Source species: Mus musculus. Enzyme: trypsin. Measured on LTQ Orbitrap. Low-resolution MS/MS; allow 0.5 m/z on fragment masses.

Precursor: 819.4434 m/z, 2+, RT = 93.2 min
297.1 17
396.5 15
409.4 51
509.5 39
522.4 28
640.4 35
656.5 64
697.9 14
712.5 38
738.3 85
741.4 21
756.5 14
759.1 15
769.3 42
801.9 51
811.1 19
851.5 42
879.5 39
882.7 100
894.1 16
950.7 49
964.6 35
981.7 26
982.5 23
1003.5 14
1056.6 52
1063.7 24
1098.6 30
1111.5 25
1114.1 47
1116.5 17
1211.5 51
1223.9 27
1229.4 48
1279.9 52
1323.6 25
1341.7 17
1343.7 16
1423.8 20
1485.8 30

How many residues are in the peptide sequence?
The peptide has 15 residues.

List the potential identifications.
ENDPSNVLLFLVGSK[Label:13C(6)] (confidence 99%)

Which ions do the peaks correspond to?
297.1 y3
396.5 y4
509.5 y5
640.4 y12²⁺ or b6-NH3
656.5 y6
697.9 y13²⁺
738.3 b7-H2O
756.5 b7
769.3 y7
851.5 b8-H2O
882.7 y8
964.6 b9-H2O or y9-NH3
981.7 y9
1111.5 b10-H2O
1279.9 y12
1323.6 b12-H2O
1341.7 b12
1485.8 b14

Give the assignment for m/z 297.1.
m/z 297.1 represents y3, namely the last 3 residues (GSK), charge 1+.

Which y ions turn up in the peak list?
y3, y4, y5, y6, y7, y8, y9, y12 and y13.

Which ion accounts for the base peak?
At m/z 882.7: y8, corresponding to the last 8 residues (LLFLVGSK), charge 1+.